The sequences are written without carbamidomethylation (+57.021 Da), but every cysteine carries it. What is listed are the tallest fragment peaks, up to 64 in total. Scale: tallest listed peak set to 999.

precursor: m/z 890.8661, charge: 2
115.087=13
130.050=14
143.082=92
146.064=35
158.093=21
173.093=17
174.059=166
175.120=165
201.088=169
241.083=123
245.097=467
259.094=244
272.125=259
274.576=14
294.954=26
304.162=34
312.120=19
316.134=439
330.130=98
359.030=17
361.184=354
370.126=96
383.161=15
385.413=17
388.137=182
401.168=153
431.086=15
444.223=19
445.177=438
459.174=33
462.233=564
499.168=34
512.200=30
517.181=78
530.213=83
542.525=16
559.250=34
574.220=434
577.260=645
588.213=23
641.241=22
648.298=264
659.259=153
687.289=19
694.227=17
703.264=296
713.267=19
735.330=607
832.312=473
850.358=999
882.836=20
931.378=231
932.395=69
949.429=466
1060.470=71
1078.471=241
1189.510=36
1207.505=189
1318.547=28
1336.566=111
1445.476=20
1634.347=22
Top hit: [+42.0106]-MAAEEEEVDSADTGER
Match confidence: 0.99
Next best: none found
Calculated monoisotopic mass: 1779.7105 Da; Mass error: +4.0 ppm; Share of listed intensity explained: 93%; Protein: 1-acylglycerol-3-phosphate O-acyltransferase ABHD5 (ABHD5, Q8WTS1)
Assignments: y8 (850.36), y5 (577.26), y7 (735.33), y4 (462.23), b7 (832.31), b2 (245.10), y9 (949.43), b3 (316.13), b4 (445.18), b5 (574.22), y3 (361.18), b6 (703.26), y6 (648.30), internal-AAE (272.13), internal-EE (259.09), y10 (1078.47), b8 (931.38), y11 (1207.51), internal-EEE (388.14), internal-AE (201.09), b1 (174.06), y1 (175.12), internal-AAEE (401.17), internal-EE-H2O (241.08), y12 (1336.57), internal-AEE (330.13), internal-EEE-H2O (370.13), internal-AA (143.08), internal-EEEE (517.18), y9-NH3 (932.40), y11-H2O (1189.51), a1 (146.06), y2 (304.16), y5-H2O (559.25), internal-AEEE (459.17), y12-H2O (1318.55), y1-NH3 (158.09), y4-H2O (444.22), internal-AEE-H2O (312.12), internal-AE-CO (173.09), internal-AA-CO (115.09)

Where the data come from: The sample analysed here came from Homo sapiens. Digestion was done with trypsin. Fragmented by HCD.